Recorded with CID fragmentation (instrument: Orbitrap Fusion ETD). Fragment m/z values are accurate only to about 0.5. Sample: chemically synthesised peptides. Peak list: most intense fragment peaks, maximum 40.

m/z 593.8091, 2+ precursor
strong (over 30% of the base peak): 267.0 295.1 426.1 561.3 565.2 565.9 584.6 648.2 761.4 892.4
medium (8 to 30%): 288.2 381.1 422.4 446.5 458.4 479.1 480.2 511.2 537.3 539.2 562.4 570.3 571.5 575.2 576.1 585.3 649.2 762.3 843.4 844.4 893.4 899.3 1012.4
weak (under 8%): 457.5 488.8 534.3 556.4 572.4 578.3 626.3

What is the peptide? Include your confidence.
1) FFMLSC[+57.0215]LIR - confident

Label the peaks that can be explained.
267.0 → a(2)+
288.2 → y(2)+
295.1 → b(2)+
381.1 → y(6)++
426.1 → b(3)+
539.2 → b(4)+
561.3 → y(4)+
562.4 → y(4)+ 13C
584.6 → p-H2O++
626.3 → b(5)+
648.2 → y(5)+
649.2 → y(5)+ 13C
761.4 → y(6)+
762.3 → y(6)+ 13C
892.4 → y(7)+
893.4 → y(7)+ 13C
899.3 → b(7)+
1012.4 → b(8)+

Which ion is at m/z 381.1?
At m/z 381.1: y(6)++, corresponding to the last 6 residues (LSCLIR), charge 2+.

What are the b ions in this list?
b2, b3, b4, b5, b7 and b8.

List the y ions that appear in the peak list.
y2, y4, y5, y6 and y7.